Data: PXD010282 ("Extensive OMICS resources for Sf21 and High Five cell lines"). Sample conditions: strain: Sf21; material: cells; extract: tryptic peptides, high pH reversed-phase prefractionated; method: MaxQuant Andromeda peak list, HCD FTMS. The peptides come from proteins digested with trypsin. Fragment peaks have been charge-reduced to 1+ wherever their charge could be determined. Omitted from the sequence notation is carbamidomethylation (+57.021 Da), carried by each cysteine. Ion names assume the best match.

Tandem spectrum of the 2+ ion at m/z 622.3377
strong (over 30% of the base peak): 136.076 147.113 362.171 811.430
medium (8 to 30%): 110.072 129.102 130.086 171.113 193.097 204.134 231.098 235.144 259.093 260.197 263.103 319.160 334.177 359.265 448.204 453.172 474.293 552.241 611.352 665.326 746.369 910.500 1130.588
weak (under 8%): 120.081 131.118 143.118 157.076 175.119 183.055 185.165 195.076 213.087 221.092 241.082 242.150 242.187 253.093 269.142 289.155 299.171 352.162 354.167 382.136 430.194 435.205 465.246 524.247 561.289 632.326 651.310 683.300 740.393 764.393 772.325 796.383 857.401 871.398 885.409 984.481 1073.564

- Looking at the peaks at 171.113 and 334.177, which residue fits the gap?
  It works out to 163.064, which fits tyrosine (Y) (residue mass 163.063).

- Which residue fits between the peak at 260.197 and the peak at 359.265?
  gap=99.068; residue=valine (V); residue mass=99.068

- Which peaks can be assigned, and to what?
  - 147.113: y1
- 260.197: y2
- 359.265: y3
- 474.293: y4
- 611.352: y5
- 740.393: y6
- 811.430: y7
- 910.500: y8
- 1073.564: y9
- 1130.588: y10
- 171.113: b2
- 334.177: b3
- 885.409: b8
- 984.481: b9
- 129.102: y1-H2O
- 130.086: y1-NH3
- 242.187: y2-H2O
- 143.118: a2
- 193.097: internal GY-CO
- 221.092: internal GY
- 253.093: internal HD
- 352.162: internal HDV
- 382.136: internal EHD
- 453.172: internal AEHD
- 465.246: internal HDVL
- 110.072: immonium H
- 136.076: immonium Y

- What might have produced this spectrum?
  LGYVAEHDVLK
How sure: 99%

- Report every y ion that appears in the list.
  y1, y2, y3, y4, y5, y6, y7, y8, y9 and y10.

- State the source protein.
  RNA helicase (SFRICE_031634, A0A2H1WIX0, Spodoptera frugiperda), residues 147 to 157; it is shared, with other genes numbering 1.

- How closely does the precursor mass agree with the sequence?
  The expected m/z is 622.3377, making the error 0.0 ppm.